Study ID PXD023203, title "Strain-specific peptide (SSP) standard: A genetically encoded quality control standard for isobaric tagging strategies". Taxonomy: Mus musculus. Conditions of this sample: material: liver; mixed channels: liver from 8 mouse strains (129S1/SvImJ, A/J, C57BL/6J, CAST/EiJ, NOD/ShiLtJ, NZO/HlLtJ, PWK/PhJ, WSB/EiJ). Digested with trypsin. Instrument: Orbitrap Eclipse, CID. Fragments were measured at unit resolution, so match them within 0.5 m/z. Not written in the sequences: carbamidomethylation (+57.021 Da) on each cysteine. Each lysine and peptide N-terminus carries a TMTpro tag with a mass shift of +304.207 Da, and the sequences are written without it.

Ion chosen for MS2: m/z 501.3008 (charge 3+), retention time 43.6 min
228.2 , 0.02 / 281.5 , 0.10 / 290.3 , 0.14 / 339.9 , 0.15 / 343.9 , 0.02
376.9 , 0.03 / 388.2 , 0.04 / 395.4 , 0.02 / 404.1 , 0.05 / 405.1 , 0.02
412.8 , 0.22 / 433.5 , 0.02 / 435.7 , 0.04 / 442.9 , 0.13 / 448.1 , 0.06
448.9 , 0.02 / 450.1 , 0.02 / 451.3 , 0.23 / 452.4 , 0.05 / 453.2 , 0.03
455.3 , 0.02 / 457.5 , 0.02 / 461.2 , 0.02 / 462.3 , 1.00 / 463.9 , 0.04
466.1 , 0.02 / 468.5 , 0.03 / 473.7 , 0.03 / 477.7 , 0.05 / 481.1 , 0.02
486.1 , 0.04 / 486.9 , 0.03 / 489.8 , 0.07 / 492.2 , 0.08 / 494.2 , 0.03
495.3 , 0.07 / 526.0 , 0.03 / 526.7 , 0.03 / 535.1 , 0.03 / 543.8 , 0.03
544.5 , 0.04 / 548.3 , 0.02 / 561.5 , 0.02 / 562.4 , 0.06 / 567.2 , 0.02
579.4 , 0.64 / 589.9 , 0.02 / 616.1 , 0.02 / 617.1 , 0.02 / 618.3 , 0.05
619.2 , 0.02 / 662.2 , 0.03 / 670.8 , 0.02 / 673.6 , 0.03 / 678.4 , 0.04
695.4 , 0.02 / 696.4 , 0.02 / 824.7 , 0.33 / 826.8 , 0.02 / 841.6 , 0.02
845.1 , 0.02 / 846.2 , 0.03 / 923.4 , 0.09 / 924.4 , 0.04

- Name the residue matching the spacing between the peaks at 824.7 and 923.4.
  The residue mass of valine (V) is 99.1, which matches the gap of 98.7.

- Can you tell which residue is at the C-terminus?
  That is lysine (K).

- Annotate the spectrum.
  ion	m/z
y(1)	451.3
y(2)	579.4
y(2)++	290.3
y(3)++	339.9
y(5)++	468.5
b(3)	695.4
b(4)	824.7
b(4)++	412.8
b(5)	923.4
b(5)++	462.3
y(1) isotope	452.4
b(5) isotope	924.4

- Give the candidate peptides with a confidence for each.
  VYQEVQK (confidence 0.98)

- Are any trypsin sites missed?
  Missed sites: 0.

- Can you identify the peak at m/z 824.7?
  The identity of the m/z 824.7 peak is b(4): the first 4 residues (VYQE), charge 1+.